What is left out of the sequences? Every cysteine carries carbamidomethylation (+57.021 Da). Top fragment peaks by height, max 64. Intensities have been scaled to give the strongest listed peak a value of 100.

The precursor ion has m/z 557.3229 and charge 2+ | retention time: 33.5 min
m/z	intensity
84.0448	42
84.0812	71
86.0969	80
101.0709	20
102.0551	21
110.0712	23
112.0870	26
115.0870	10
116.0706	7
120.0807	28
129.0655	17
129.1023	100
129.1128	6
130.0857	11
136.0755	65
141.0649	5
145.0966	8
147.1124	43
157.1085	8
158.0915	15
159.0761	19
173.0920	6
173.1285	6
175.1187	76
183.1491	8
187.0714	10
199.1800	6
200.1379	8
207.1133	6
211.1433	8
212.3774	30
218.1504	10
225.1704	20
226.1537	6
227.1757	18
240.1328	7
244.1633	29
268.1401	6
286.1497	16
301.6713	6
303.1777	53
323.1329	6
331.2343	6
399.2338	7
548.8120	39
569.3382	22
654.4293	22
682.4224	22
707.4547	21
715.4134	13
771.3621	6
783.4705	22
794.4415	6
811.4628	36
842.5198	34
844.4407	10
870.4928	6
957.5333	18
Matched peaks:
175.1187	y1 +R
303.1777	y2 +Q
715.4134	y6
844.4407	y7 +E
957.5333	y8 +L
399.2338	b3 +RLE
569.3382	b5 +LG
682.4224	b6 +I
811.4628	b7 +E
157.1085	y1-H2O
158.0915	y1-NH3
286.1497	y2-NH3
794.4415	b7-NH3
129.1128	a1
654.4293	a6
783.4705	a7
548.8120	precursor-NH3++
84.0448	imm E-H2O
86.0969	imm L/I
101.0709	imm Q
102.0551	imm E
112.0870	imm R-NH3
Match: RLELGIEQR [confident, 99%]
Modifications: none; Observed mass: 1112.631 Da

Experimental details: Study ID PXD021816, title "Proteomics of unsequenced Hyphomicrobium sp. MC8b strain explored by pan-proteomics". Sample origin: Hyphomicrobium sp. MC8b. Differential label-free shotgun proteomics of the unsequenced dichloromethane-degrading bacterium Hyphomicrobium sp. MC8b grown with dichloromethane or methanol as sole carbon source (five biological replicates each in the study), searched against a pan-proteome database of 13 Hyphomicrobium genomes. The aim was to identify proteins needed for dichloromethane degradation, notably the DcmA dehalogenase. Recorded for this sample: strain: MC8b; material: cells; medium: mineral minimal medium; time: exponential phase; genome: PRJEB40967. Proteins were proteolysed with trypsin. Data were collected on Q Exactive HF.